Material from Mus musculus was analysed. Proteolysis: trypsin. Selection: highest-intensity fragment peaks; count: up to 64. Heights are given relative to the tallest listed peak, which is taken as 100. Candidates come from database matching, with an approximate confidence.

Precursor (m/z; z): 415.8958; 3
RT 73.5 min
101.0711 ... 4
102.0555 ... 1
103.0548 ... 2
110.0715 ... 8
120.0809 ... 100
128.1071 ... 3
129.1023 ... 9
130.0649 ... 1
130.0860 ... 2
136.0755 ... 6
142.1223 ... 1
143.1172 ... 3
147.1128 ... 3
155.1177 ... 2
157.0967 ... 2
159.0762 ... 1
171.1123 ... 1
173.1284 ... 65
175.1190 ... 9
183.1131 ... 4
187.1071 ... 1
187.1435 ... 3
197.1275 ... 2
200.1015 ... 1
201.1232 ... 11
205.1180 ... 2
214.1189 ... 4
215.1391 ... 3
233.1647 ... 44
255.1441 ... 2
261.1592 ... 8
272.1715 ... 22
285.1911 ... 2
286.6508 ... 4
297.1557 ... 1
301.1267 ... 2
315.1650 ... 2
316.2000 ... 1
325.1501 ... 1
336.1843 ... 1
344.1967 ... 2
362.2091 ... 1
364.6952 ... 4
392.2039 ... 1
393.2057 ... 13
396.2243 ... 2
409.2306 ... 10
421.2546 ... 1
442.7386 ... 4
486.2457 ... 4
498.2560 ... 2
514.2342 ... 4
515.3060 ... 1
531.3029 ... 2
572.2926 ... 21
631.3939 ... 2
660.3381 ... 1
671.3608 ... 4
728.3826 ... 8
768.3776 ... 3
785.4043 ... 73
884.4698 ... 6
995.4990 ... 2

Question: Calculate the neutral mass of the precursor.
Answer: Neutral mass: 1244.666 Da; formula: (m/z − 1.00728) × 3.

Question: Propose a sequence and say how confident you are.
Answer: FLTVGGVYHPR
Confidence: 99%

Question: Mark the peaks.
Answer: 175.1190 is y(1), 272.1715 is y(2), 409.2306 is y(3), 205.1180 is y(3)²⁺, 572.2926 is y(4), 286.6508 is y(4)²⁺, 671.3608 is y(5), 336.1843 is y(5)²⁺, 728.3826 is y(6), 364.6952 is y(6)²⁺, 785.4043 is y(7), 393.2057 is y(7)²⁺, 884.4698 is y(8), 442.7386 is y(8)²⁺, 261.1592 is b(2), 362.2091 is b(3), 255.1441 is y(2)-NH3, 392.2039 is y(3)-NH3, 768.3776 is y(7)-NH3, 344.1967 is b(3)-H2O, 233.1647 is a(2), 129.1023 is int VG-CO, 157.0967 is int VG, 173.1284 is int TV-CO, 183.1131 is int TV-H2O, 187.1435 is int LT-CO, 197.1275 is int LT-H2O, 201.1232 is int TV, 214.1189 is int VGG, 215.1391 is int LT, 301.1267 is int YH, 315.1650 is int TVGG, 110.0715 is imm. H, 120.0809 is imm. F, 136.0755 is imm. Y

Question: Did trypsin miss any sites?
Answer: The peptide contains none.